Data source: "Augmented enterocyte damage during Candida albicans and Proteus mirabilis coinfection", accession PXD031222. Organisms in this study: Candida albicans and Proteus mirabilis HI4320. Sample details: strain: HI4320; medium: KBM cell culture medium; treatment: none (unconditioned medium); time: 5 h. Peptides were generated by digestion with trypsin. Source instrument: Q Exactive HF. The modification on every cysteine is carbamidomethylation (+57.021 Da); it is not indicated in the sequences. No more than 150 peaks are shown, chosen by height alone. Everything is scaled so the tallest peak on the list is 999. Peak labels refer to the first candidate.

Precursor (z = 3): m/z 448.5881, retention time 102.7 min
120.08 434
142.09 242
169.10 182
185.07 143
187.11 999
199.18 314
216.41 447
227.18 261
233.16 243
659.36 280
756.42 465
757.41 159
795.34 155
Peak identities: [(659.36, "y_6"), (756.42, "b_7"), (187.11, "a_2"), (169.10, "int PA"), (199.18, "int IL-CO"), (227.18, "int IL"), (120.08, "Imm-F")]
Candidates:
1) DVILFPAMRPGK | low